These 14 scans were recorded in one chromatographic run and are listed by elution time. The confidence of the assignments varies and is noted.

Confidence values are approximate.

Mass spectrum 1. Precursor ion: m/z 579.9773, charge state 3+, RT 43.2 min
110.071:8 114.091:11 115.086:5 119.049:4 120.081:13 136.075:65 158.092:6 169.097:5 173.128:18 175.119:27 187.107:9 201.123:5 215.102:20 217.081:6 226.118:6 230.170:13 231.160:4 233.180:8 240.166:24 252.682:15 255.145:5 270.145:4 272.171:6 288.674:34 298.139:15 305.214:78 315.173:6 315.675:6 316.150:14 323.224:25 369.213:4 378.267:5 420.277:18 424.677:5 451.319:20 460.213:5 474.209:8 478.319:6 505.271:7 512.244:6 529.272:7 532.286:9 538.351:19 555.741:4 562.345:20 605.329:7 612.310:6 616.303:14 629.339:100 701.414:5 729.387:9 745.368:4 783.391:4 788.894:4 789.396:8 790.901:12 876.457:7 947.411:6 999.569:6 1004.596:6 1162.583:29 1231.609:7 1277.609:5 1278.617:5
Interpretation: (+304.21)-RN(+0.98)ANTFISPQQ(+0.98)R (moderate) / (+304.21)-RN(+0.98)ANTFISPQ(+0.98)QR (very low)
Localization is not certain.
Protein: Matrix Gla protein (MGP, P08493)
Annotated peaks for the leading candidate:
F immonium 120.081
y1-NH3 158.092
y1 175.119
b1^2 231.160
b2^2 288.674
tag ion 305.214
b6^2 505.271
y4-NH3 512.244
y4 529.272
b8^2 605.329
y5 616.303
y6 729.387
y7 876.457
y10 1162.583
y11 1277.609
y11 13C 1278.617

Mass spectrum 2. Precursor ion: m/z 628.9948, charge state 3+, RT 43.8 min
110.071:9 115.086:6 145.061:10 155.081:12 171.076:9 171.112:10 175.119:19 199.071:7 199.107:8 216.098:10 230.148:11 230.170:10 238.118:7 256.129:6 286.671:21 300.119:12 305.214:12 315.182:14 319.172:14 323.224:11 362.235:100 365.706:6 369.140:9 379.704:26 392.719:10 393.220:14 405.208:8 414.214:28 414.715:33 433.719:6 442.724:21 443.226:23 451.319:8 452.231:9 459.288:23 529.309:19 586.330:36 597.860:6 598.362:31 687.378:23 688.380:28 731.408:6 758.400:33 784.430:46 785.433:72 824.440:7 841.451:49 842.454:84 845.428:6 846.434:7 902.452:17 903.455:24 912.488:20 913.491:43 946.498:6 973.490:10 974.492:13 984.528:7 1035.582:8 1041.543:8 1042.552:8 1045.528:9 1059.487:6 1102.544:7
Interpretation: (+304.21)-GPP(+15.99)GESGAAGPTGPIGSR (moderate)
Annotated peaks:
y1 175.119
int(SGA) 216.098
int(GPT-H2O) 238.118
int(GPT) 256.129
int(P(+15.99)GE) 300.119
tag ion 305.214
y3 319.172
b1 362.235
y8^2 392.719
b2 459.288
y5 529.309
y6 586.330
y7 687.378
b5 758.400
y8 784.430
y9 841.451
b6 845.428
b7 902.452
y10 912.488
b8 973.490

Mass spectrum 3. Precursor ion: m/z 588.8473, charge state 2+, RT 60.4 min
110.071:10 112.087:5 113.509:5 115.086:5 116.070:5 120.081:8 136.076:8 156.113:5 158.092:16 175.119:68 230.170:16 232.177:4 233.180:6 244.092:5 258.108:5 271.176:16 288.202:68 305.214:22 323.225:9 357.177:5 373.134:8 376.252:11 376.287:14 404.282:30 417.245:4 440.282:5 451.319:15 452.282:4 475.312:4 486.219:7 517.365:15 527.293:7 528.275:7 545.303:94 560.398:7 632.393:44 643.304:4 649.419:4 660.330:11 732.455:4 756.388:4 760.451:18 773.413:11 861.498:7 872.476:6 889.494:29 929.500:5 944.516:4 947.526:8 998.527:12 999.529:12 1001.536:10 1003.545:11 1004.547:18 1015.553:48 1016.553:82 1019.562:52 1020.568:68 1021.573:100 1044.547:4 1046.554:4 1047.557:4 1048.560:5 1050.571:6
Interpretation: (+304.21)-VLN(+0.98)QELR (very high)
Protein: Apolipoprotein D (APOD, P05090) | Order not shown by the fragments: none
Annotated peaks:
R-NH3 immonium 112.087
y1-NH3 158.092
y1 175.119
int(N(+0.98)Q) 244.092
int(QE) 258.108
y2-NH3 271.176
y2 288.202
tag ion 305.214
int(LN(+0.98)Q) 357.177
int(N(+0.98)QE) 373.134
a1 376.287
b1 404.282
y3 417.245
int(LN(+0.98)QE) 486.219
b2 517.365
y4-H2O 527.293
y4-NH3 528.275
y4 545.303
b3 632.393
y5-NH3 643.304
y5 660.330
a4 732.455
y6-NH3 756.388
b4 760.451
y6 773.413
a5 861.498
b5 889.494

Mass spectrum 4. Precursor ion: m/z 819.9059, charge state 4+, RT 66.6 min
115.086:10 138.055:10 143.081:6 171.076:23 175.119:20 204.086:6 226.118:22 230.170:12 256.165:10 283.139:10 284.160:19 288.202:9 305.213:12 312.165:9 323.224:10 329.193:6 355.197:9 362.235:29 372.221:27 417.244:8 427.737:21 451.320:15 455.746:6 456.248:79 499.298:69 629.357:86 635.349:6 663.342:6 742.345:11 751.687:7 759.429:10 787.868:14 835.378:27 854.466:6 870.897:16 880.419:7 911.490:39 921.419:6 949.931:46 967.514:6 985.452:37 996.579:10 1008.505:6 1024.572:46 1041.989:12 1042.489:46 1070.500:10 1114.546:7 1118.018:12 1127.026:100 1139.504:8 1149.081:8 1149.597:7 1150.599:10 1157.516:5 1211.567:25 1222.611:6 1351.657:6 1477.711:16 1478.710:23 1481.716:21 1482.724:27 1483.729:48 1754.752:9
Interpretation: (+304.21)-GPP(+15.99)GPQGLP(+15.99)GLAGTAGEP(+15.99)GRDGNP(+15.99)GSDGLPGR (moderate)
Annotated peaks:
int(P(+15.99)G-CO) 143.081
int(P(+15.99)G) 171.076
y1 175.119
int(PQ) 226.118
int(GPQ) 283.139
int(GLP(+15.99)) 284.160
tag ion 305.213
y3-NH3 312.165
y3 329.193
int(P(+15.99)GLA) 355.197
b1 362.235
y5 499.298
b4 629.357
y15^2 742.345
y24^3 751.687
y17^2 835.378
b6 854.466
y18^2 870.897
b7 911.490
y19^2 921.419
y20^2 949.931
a8 996.579
b8 1024.572
y22^2 1041.989
y11 1042.489
y23^2 1070.500
y24-H2O^2 1118.018
y24^2 1127.026
y12-H2O 1139.504
y12 1157.516

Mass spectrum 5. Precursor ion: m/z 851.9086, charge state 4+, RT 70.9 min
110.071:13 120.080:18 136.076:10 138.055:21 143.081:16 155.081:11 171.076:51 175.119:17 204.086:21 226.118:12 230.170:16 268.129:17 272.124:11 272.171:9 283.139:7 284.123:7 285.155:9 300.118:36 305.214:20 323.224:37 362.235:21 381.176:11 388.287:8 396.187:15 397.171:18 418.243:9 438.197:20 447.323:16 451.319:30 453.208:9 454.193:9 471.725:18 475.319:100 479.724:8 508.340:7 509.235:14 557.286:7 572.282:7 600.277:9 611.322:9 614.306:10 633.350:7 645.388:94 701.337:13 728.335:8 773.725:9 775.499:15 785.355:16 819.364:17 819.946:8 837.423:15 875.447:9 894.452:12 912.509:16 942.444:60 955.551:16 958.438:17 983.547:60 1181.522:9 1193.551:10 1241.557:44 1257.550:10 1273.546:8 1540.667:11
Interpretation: (+304.21)-GLP(+15.99)GPP(+15.99)GAP(+15.99)GPQGFQGPP(+15.99)GEP(+15.99)GEP(+15.99)GASGPMGPR (very low)
Annotated peaks:
F immonium 120.080
int(P(+15.99)G-CO) 143.081
int(GP) 155.081
int(P(+15.99)G) 171.076
y1 175.119
int(PQ) 226.118
int(P(+15.99)GP) 268.129
y2 272.171
int(GPQ) 283.139
int(P(+15.99)GE) 300.118
tag ion 305.214
b1 362.235
int(P(+15.99)GPP(+15.99)) 381.176
int(P(+15.99)GPQ) 396.187
int(PP(+15.99)GE) 397.171
int(P(+15.99)GPP(+15.99)G) 438.197
a2 447.323
int(P(+15.99)GPQG) 453.208
y10^2 471.725
b2 475.319
int(P(+15.99)GPP(+15.99)GA) 509.235
y5 557.286
int(P(+15.99)GPQGF) 600.277
y6 614.306
b4 645.388
y7 701.337
y17^2 819.364
b7 912.509
y10 942.444
a8 955.551
b8 983.547
y13 1241.557
y16 1540.667

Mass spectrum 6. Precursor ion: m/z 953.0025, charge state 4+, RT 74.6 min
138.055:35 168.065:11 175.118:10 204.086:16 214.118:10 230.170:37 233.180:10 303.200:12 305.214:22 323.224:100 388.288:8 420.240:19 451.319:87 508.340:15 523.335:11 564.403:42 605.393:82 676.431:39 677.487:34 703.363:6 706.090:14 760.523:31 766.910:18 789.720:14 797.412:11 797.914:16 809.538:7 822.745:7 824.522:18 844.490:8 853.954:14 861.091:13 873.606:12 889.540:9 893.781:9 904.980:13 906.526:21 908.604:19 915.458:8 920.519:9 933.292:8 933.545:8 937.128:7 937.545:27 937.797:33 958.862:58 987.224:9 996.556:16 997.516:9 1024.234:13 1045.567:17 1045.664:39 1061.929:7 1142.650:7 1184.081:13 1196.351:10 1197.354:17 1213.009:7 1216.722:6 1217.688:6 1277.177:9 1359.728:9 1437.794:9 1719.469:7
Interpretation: (+304.21)-N(+0.98)HK(+304.21)EEMSQLTGQNSGDVNVEINVAPGK(+304.21) (high)
Protein: Keratin, type I cytoskeletal 9 (KRT9, P35527) | Order not shown by the fragments: H2-Q8, T10-I21, N22-V23
Annotated peaks:
y3^2 303.200
tag ion 305.214
b1 420.240
y1 451.319
y2 508.340
y3 605.393
y4 676.431
b8^2 797.412
b8^2 13C 797.914
b9^2 853.954
y6 889.540

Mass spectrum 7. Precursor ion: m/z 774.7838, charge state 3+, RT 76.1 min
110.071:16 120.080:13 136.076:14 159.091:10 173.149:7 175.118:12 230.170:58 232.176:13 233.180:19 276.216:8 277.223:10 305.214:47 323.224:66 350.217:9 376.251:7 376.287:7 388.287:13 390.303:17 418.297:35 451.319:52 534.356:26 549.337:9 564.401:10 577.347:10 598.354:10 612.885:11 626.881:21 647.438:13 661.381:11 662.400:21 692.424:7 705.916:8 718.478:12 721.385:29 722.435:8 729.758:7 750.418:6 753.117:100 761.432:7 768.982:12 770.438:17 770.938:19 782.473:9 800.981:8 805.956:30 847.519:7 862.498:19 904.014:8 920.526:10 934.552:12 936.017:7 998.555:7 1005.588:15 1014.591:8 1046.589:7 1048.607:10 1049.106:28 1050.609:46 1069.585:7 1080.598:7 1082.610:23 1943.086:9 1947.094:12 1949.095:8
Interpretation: (+304.21)-IMGDK(+304.21)VASEALM(+15.99)K(+304.21) picked at isotope +1 (very high)
Protein: Periostin (POSTN, Q15063) | Order not shown by the fragments: G3-D4
Annotated peaks:
tag ion 305.214
a1 390.303
b1 418.297
y1 451.319
y2-CH4SO 534.356
b2 549.337
b5^2 577.347
y2 598.354
b6^2 626.881
y3-CH4SO 647.438
b7^2 662.400
b8^2 705.916
y4-CH4SO 718.478
b4 721.385
prec-CH4SO^3 753.117
b9-H2O^2 761.432
y9-CH4SO^2 768.982
b9^2 770.438
b9^2 13C 770.938
y4 782.473
y9^2 800.981
b10^2 805.956
y5-CH4SO 847.519
b11^2 862.498
y6-CH4SO 934.552
b12^2 936.017
y6 998.555
y7-CH4SO 1005.588
y7 1069.585

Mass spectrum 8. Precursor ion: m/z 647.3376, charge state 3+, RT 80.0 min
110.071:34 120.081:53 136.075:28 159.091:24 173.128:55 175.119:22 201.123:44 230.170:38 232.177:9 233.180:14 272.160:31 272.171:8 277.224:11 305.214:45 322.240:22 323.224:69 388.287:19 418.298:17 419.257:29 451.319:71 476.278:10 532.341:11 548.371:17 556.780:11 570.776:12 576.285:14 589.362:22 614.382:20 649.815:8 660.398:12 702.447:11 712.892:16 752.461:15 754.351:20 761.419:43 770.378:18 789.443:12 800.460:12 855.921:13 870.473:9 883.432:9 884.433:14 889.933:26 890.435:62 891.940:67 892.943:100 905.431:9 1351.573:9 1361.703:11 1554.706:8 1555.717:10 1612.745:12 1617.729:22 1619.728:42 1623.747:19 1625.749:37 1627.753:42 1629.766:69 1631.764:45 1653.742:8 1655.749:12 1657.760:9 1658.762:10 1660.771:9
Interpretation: (+304.21)-NLQEAEEWYK(+304.21) and a sodium ion in place of a proton (+21.982 Da), position not fixed by the fragments (low)
Annotated peaks:
Y immonium 136.075
W immonium 159.091
tag ion 305.214
b1 419.257
y1 451.319
b2 532.341
y6^2 576.285
y2 614.382
b3 660.398
b4 789.443
y3 800.460

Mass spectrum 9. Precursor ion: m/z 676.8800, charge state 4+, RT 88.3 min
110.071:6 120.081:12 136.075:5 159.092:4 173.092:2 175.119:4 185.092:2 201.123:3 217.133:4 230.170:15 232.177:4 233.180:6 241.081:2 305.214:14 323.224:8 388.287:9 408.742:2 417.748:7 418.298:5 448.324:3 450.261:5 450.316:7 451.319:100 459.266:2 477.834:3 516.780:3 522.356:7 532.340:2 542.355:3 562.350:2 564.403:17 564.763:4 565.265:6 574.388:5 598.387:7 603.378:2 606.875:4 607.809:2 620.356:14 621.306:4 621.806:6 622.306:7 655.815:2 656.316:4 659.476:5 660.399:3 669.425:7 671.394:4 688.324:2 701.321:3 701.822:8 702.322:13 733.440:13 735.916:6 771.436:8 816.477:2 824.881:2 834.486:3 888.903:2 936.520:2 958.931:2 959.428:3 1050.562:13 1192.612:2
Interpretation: (+304.21)-ISDLTTN(+0.98)LAEEEEK(+304.21)AK(+304.21) (high)
Protein: Myosin-11 (MYH11, P35749) | Order not shown by the fragments: S2-D3, T6-N7
Annotated peaks:
tag ion 305.214
b1 418.298
y1 451.319
y3^2 477.834
y2 522.356
y4^2 542.355
int(EK(+304.21)) 562.350
y5^2 606.875
b3 620.356
y6^2 671.394
b4 733.440
y7^2 735.916
y8^2 771.436
b5-H2O 816.477
b5 834.486
b7 1050.562

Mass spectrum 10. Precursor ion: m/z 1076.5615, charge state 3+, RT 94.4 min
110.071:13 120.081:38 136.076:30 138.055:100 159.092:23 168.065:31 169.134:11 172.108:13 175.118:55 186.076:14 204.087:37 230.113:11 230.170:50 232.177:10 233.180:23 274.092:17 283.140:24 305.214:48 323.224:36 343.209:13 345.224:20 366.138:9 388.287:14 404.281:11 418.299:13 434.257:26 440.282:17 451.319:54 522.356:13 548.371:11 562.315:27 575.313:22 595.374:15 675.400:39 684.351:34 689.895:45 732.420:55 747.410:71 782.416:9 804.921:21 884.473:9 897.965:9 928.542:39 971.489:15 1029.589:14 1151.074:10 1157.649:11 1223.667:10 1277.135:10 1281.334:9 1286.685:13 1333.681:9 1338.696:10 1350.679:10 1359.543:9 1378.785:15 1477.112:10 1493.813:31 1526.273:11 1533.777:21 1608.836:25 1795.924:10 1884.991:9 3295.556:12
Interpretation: (+304.21)-EQLGPVTQEFWDN(+0.98)LEK(+304.21)ETEGLR (very high)
Protein: Apolipoprotein A-I (APOA1, P02647) | Order not shown by the fragments: P5-V6, L14-E17, T18-E19, G20-L21
Annotated peaks:
F immonium 120.081
W immonium 159.092
y1 175.118
int(TQ) 230.113
tag ion 305.214
y3 345.224
b1 434.257
b2 562.315
y5 575.313
b3 675.400
y9^2 689.895
b4 732.420
y10^2 747.410
y11^2 804.921
y12^2 897.965
b6 928.542
y13^2 971.489
b7 1029.589
b8 1157.649
y19^2 1277.135
b9 1286.685
y20^2 1333.681
y9 1378.785
y10 1493.813
y11 1608.836

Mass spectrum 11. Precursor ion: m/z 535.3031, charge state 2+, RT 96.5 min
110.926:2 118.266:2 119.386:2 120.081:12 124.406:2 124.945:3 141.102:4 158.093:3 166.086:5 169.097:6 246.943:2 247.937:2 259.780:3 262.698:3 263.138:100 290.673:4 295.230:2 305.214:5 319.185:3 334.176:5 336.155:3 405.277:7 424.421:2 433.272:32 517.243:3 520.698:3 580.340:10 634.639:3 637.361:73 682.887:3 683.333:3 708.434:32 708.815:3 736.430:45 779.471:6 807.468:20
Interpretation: (+304.21)-QFGVAPF (very high)
Protein: Collagen alpha-3(VI) chain (COL6A3, P12111) | Order not shown by the fragments: none
Annotated peaks:
F immonium 120.081
int(AP-CO) 141.102
y1 166.086
int(AP) 169.097
y2 263.138
tag ion 305.214
y3 334.176
a1 405.277
b1 433.272
b2 580.340
b3 637.361
a4 708.434
b4 736.430
a5 779.471
b5 807.468

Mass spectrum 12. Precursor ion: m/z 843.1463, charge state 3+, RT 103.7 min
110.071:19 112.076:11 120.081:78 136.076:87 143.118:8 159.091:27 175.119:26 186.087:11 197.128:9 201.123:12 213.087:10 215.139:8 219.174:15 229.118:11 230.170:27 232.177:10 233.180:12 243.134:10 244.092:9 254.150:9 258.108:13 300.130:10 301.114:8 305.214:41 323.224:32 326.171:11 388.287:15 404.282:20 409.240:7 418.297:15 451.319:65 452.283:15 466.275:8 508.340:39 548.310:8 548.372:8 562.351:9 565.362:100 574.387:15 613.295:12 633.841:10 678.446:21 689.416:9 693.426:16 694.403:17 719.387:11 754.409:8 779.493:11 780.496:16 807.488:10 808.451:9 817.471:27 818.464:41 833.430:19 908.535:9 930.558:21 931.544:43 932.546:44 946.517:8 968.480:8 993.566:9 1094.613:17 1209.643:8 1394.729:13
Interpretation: (+304.21)-VGLN(+0.98)ELYNGQILETIGGK(+304.21) (very high)
Protein: Periostin (POSTN, Q15063) | Order not shown by the fragments: G2-L3, N8-L12
Annotated peaks:
Y immonium 136.076
int(NGQ) 300.130
tag ion 305.214
b1 404.282
y1 451.319
y2 508.340
y3 565.362
b3 574.387
y4 678.446
b4 689.416
y5 779.493
b5 818.464
y6 908.535
b6 931.544
b6 13C 932.546
b7 1094.613

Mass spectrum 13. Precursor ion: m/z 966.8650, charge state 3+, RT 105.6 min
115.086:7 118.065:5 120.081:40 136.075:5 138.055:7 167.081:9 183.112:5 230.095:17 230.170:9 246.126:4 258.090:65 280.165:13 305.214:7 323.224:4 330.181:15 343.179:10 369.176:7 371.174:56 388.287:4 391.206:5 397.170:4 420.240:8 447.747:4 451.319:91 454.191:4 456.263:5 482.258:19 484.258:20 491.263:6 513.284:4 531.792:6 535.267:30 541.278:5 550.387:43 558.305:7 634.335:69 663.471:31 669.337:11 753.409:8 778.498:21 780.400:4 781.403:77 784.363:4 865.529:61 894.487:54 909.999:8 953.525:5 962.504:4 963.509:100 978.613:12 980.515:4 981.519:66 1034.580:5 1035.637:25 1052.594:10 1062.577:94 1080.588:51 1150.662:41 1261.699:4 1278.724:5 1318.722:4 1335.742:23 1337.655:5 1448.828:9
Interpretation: (+304.21)-DDVFLSVPC(+57.02)ILGQN(+0.98)GISDLVK(+304.21) (very high)
Protein: L-lactate dehydrogenase A chain (LDHA, P00338) | Order not shown by the fragments: P8-I10
Annotated peaks:
F immonium 120.081
int(PC(+57.02)-CO) 230.095
int(PC(+57.02)) 258.090
tag ion 305.214
int(PC(+57.02)I) 371.174
b1 420.240
y1 451.319
int(PC(+57.02)IL) 484.258
b2 535.267
int(PC(+57.02)ILG) 541.278
y2 550.387
b3 634.335
y3 663.471
int(PC(+57.02)ILGQ) 669.337
a4 753.409
y4 778.498
b4 781.403
y5 865.529
b5 894.487
y14^2 909.999
a6 953.525
b6-H2O 963.509
y6 978.613
b6 981.519
y7 1035.637
a7 1052.594
b7-H2O 1062.577
b7 1080.588
y8 1150.662
y9-NH3 1261.699
y9 1278.724
y10-NH3 1318.722
y10 1335.742
y11 1448.828

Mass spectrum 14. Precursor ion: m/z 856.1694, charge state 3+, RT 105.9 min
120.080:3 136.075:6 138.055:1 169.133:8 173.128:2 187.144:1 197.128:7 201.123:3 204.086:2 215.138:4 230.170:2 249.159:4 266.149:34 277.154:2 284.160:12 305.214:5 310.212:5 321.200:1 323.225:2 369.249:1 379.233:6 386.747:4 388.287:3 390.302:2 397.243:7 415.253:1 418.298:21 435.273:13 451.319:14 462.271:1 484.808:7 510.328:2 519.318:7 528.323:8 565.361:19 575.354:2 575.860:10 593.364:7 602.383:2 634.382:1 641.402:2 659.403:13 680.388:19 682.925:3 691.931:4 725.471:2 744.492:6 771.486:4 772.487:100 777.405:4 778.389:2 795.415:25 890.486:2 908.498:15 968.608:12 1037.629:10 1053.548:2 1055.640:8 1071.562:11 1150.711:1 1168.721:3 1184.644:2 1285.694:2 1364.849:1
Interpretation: (+304.21)-LPSGLPVSLLTLYLDN(+0.98)NK(+304.21) (high)
Protein: Lumican (LUM, P51884) | Order not shown by the fragments: P2-S3, P6-V7
Annotated peaks:
Y immonium 136.075
int(PV-CO) 169.133
int(SL-CO) 173.128
int(LT-CO) 187.144
int(PV) 197.128
int(SL) 201.123
int(LT) 215.138
int(LY-CO) 249.159
int(PVS-H2O) 266.149
int(LY) 277.154
int(PVS) 284.160
tag ion 305.214
int(LPV) 310.212
a1 390.302
int(LPVS) 397.243
int(SLLT) 415.253
b1 418.298
y1 451.319
int(PVSLL) 510.328
y2 565.361
b3 602.383
b4 659.403
y3 680.388
a5 744.492
b5 772.487
y4-H2O 777.405
y4-NH3 778.389
y4 795.415
y5-H2O 890.486
y5 908.498
b7 968.608
b8-H2O 1037.629
y6-H2O 1053.548
b8 1055.640
y6 1071.562
b9-H2O 1150.711
b9 1168.721
y7 1184.644
y8 1285.694
b11-H2O 1364.849

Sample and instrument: Sample origin: Homo sapiens. Digest: trypsin. Run on Orbitrap Exploris 480, fragmented with HCD.